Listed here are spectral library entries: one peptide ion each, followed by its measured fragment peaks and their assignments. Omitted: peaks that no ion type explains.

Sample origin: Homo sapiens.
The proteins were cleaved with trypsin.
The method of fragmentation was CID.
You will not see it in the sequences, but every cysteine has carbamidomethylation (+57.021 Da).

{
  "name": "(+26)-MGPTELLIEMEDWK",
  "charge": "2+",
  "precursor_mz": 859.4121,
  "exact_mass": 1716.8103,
  "ions": [[70.065, 86, "imm P"], [215.083, 65, "b2+"], [413.184, 28, "b4+"], [441.235, 23, "internal PTEL"], [448.218, 46, "y3+"], [524.218, 91, "b5-H2O+"], [542.226, 100, "b5+"], [637.309, 19, "b6-H2O+"], [655.311, 23, "b6+"], [708.312, 26, "y5+"], [743.375, 20, "y12-H2O++"], [768.402, 69, "b7+"], [837.340, 44, "y6+"], [850.408, 20, "parent-H2O++"], [881.469, 82, "b8+"], [950.430, 27, "y7+"], [951.434, 29, "y7+ iso1"], [1063.518, 53, "y8+"], [1176.589, 29, "y9+"], [1560.759, 35, "y13+"]]
}
Confidence in the match: 85%

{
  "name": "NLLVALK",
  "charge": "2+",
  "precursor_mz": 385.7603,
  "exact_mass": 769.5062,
  "ions": [[86.096, 60, "imm L/I"], [87.056, 12, "a1+"], [129.102, 14, "y1-H2O+"], [147.112, 14, "y1+"], [185.166, 6, "internal LV-CO"], [200.139, 82, "a2+"], [213.158, 4, "internal LV"], [228.134, 37, "b2+"], [260.196, 15, "y2+"], [284.197, 11, "internal LVA"], [331.233, 19, "y3+"], [341.219, 24, "b3+"], [377.247, 5, "parent-NH3++"], [397.280, 5, "internal LLVA"], [430.301, 30, "y4+"], [543.386, 100, "y5+"]]
}
Confidence in the match: 98%